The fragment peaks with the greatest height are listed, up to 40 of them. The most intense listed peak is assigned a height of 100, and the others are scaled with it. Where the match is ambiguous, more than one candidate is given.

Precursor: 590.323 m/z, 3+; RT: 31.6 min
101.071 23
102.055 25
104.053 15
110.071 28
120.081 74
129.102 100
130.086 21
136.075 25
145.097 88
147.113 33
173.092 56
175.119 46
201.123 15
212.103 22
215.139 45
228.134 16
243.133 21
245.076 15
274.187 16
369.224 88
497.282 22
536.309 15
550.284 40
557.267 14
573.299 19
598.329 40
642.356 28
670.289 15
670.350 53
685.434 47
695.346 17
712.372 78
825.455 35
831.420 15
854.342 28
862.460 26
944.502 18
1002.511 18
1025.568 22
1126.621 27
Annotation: y1 +R 175.119, y3 +PP 369.224, y4 +Q 497.282, y5 +T 598.329, y6 +N 712.372, y7 +L 825.455, y9 +SL 1025.568, y10 +T 1126.621, b2 +TA 173.092, b8 831.420, b9 +L 944.502, y6-NH3 695.346, a2 145.097, int. SL 201.123, int. LN 228.134, immonium Q 101.071
Assignment: TALDNKTSLLNTQPPR
Chance of being right: 99%
Formula: C75H129N23O26
Share of listed intensity explained: 45%
Backbone bonds with an ion: 10 of 15
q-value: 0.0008
Source protein: CLIP-associating protein 1 (CLASP1, Q7Z460)
Protein positions: 1239-1254
Taxon: Homo sapiens
Order taken from the database: T1-A2, L3-K6

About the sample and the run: Species: Homo sapiens. Sample conditions: material: right atrium biopsy; clinical group: mitral valve regurgitation; fraction: 4. The proteins were cleaved with trypsin. Instrument used: Q Exactive. Fragmentation used: HCD.